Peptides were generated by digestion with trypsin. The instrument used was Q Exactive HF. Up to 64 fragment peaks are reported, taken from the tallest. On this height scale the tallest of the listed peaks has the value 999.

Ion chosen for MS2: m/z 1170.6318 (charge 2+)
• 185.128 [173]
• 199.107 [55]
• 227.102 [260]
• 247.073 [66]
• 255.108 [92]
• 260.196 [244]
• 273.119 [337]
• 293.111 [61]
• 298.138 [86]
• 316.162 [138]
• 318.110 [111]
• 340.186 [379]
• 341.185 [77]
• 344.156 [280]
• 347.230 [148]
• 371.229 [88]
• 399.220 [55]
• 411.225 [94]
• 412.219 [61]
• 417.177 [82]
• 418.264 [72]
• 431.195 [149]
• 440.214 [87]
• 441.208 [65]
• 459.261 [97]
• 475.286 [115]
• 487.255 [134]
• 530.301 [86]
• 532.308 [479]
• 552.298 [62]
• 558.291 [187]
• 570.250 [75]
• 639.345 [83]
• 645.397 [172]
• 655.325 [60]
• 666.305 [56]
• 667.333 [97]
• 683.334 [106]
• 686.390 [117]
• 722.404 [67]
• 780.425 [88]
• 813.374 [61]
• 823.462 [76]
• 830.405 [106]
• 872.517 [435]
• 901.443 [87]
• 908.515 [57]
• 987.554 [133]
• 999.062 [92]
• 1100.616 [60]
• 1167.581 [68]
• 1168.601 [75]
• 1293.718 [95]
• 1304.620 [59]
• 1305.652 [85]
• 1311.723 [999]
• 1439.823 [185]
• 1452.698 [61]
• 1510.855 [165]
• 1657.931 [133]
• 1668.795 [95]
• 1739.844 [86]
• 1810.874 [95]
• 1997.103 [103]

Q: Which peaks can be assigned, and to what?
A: 199.11 = internal PE-CO; 227.10 = internal PE; 255.11 = b3-H2O; 260.20 = y2; 273.12 = b3; 298.14 = internal APE; 316.16 = a4; 340.19 = internal PEL; 344.16 = b4; 347.23 = y3; 411.23 = internal APEL; 418.26 = y4; 440.21 = internal PNID; 441.21 = b5; 475.29 = y5; 487.26 = internal PELF; 532.31 = y6; 558.29 = internal PELFA; 570.25 = b6; 645.40 = y7; 666.31 = b7-NH3; 683.33 = b7; 686.39 = internal PELFAK; 813.37 = b8-NH3; 830.41 = b8; 872.52 = y10; 901.44 = b9; 987.55 = y11; 999.06 = y20++; 1100.62 = y12; 1293.72 = y14-H2O; 1311.72 = y14; 1439.82 = y15; 1510.86 = y16; 1657.93 = y17; 1997.10 = y20

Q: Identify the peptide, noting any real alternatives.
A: ASNAPELFAKPNIDGGLIGGASLK
Probability: 99%

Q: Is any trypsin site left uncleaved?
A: No.

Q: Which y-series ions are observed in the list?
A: y2, y3, y4, y5, y6, y7, y10, y11, y12, y14, y15, y16, y17 and y20.

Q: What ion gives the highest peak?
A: m/z 1311.723 represents y14, namely the last 14 residues (PNIDGGLIGGASLK), charge 1+.